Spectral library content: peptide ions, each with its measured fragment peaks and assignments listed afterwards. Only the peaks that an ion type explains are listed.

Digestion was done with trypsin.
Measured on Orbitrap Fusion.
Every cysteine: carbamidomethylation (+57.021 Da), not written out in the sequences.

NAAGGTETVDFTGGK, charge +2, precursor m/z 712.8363
158.092	62	a2
159.076	9	int. GT
169.060	19	b2-NH3
173.128	9	int. TV-CO
183.113	7	int. TV-H2O
186.087	100	b2
187.106	5	y2-NH3
198.087	22	int. GGT-H2O
200.103	5	int. AAG
201.123	12	int. TV
204.134	19	y2
216.098	6	int. GGT
239.113	8	b3-H2O
240.097	33	b3-NH3
257.123	39	b3
261.156	32	y3
314.141	8	b4
362.203	39	y4
509.271	32	y5
624.294	44	y6
723.361	22	y7
824.411	43	y8
953.453	27	y9
1054.509	11	y10
1111.535	21	y11
1168.539	60	y12
1239.573	30	y13
Reliability: 99%